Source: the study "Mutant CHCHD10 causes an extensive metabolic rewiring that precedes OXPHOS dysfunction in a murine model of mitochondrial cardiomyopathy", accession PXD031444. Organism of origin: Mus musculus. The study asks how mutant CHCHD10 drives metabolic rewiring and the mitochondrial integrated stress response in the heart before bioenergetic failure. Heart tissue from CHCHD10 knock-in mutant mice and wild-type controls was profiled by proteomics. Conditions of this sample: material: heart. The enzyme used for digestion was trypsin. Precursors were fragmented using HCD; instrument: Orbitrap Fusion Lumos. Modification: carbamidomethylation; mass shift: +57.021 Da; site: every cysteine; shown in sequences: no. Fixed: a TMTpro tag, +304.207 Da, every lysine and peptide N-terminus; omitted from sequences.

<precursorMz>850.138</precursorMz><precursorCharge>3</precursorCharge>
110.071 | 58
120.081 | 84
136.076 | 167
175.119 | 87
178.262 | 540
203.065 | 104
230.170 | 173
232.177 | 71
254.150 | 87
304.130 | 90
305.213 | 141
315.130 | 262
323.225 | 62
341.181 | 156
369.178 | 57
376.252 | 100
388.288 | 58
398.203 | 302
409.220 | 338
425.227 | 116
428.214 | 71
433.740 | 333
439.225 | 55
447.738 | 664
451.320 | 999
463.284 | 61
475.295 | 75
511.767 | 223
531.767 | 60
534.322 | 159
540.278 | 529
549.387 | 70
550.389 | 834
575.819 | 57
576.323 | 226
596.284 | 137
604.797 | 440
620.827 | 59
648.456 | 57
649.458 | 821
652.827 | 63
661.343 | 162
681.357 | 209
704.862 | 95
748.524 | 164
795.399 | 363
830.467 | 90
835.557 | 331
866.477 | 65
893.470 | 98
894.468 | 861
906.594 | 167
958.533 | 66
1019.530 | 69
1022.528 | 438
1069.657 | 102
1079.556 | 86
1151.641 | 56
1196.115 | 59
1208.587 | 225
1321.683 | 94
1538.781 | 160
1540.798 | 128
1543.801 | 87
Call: ASAM[+15.9949]NVQGELSAYASVVVK
Confidence: 99%
Modified residues: oxidation on M4 | Monoisotopic mass: 2547.3864 Da | Share of listed intensity explained: 52% | Bond coverage: 17 of 18 | Species: Mus musculus | Precursor neutral mass: 2547.392 Da | Residues the ladder does not order: S11-A12
Annotation:
  136.076 immonium Y
  305.213 cleaved tag
  315.130 int(QGE)
  376.252 b1+
  428.214 int(QGEL)
  451.320 y1+
  463.284 b2+
  534.322 b3+
  550.389 y2+
  649.458 y3+
  681.357 b4+
  748.524 y4+
  795.399 b5+
  830.467 b6-CH4SO+
  835.557 y5+
  866.477 a6+
  894.468 b6+
  906.594 y6+
  958.533 b7-CH4SO+
  1022.528 b7+
  1069.657 y7+
  1079.556 b8+
  1208.587 b9+
  1321.683 b10+